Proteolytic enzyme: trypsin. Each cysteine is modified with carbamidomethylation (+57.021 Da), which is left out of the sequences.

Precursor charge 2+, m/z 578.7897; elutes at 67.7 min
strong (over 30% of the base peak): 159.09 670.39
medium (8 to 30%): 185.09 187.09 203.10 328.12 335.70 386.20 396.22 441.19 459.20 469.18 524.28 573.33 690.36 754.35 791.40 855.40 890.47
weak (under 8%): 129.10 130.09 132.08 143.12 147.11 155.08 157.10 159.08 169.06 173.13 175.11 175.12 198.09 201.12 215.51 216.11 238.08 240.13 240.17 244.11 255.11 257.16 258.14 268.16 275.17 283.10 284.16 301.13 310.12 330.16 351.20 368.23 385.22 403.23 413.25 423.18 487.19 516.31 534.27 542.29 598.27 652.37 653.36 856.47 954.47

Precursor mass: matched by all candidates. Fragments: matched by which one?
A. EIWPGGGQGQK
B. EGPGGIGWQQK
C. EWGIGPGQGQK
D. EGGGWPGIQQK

EGGGWPGIQQK, listed as D.

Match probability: 99%
Explained peaks: y1 147.11, y2 275.17, y3 403.23, y4 516.31, y5 573.33, y6 670.39, y6^2 335.70, y7 856.47, b5 487.19, b8 754.35, y1-H2O 129.10, y1-NH3 130.09, y2-H2O 257.16, y2-NH3 258.14, y3-H2O 385.22, y3-NH3 386.20, y6-NH3 653.36, b2-H2O 169.06, b4-H2O 283.10, b5-H2O 469.18, a2 159.08, a5 459.20, int(PG) 155.08, int(GW-CO) 216.11, int(GW) 244.11, int(PGI) 268.16, int(GGW) 301.13, int(PGIQ) 396.22, int(PGIQQ) 524.28, imm W 159.09